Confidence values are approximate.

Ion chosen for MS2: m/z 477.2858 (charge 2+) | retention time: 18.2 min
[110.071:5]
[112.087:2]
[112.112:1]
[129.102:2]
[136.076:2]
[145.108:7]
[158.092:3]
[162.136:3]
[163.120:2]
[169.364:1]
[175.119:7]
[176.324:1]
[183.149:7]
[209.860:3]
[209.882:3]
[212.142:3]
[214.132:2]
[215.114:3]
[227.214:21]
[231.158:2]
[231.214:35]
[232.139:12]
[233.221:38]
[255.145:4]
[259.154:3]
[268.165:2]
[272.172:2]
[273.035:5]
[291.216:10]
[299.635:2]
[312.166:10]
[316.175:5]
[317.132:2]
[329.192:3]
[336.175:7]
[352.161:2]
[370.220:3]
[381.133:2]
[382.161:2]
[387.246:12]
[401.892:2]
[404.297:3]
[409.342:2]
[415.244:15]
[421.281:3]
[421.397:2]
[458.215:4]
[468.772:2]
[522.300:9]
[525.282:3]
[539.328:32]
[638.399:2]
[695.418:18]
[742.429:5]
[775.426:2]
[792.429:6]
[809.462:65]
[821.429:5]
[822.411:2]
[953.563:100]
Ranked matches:
* [iTRAQ4plex]-NGVPIGPR | 99%
Mods: an iTRAQ 4-plex tag on the N-terminus
Elemental formula: C39[13C]3H72N13[15N]O11
Theoretical neutral mass: 952.5576 Da
Error: -0.6 ppm
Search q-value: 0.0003
Observed mass: 952.557 Da
Residues whose order the peaks leave open: P4-I5
Explained peaks: y1 175.119 | y2 272.172 | y3 329.192 | y5 539.328 | y6 638.399 | y7 695.418 | b1 259.154 | b2 316.175 | b3 415.244 | y1-NH3 158.092 | y2-NH3 255.145 | y3-NH3 312.166 | y5-NH3 522.300 | a1 231.158 | a3 387.246 | prec-NH3 2+ 468.772 | prec 953.563 | int(PIG) 268.165 | immonium R-NH3 112.087 | cleaved tag 145.108

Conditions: The study's record names Triticum aestivum and Triticum turgidum subsp. durum. Sample conditions: material: wholemeal flour (grain); extract: total extractable protein (50% 1-propanol, Tris-HCl, DTT), tryptic peptides; itraq mix: control cultivar (114, 116) and ATI-silenced line (115, 117). Protein cleavage by trypsin. Tandem mass spectra were obtained on Q Exactive HF.